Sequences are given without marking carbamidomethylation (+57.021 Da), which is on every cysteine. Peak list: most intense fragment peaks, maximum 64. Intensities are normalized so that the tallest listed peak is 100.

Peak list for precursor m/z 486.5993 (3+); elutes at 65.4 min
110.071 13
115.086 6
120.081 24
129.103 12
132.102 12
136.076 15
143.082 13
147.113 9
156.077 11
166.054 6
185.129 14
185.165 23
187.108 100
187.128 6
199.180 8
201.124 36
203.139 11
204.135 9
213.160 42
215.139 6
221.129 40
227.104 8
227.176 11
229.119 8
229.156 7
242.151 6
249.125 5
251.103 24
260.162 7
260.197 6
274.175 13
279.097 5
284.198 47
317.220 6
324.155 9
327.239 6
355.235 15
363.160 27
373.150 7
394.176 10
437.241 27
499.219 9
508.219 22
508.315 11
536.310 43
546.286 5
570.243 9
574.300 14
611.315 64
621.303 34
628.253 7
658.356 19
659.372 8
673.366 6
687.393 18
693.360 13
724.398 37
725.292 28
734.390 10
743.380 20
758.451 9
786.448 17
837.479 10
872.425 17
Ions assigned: 147.113 -> y_1, 394.176 -> y_3, 508.219 -> y_4, 621.303 -> y_5, 734.390 -> y_6, 611.315 -> b_5, 724.398 -> b_6, 837.479 -> b_7, 129.103 -> y_1-H2O
Peptide: IRPEDIIINCSK (99%)
Elemental formula: C62H108N18O20S
Bonds covered: 6 of 11
Observed mass: 1456.776 Da

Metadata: Sample: Danio rerio. The sample: material: gut; genotype: wild type. enzyme=trypsin. The peptide ions were fragmented by HCD; the mass spectrometer was Orbitrap Exploris 480.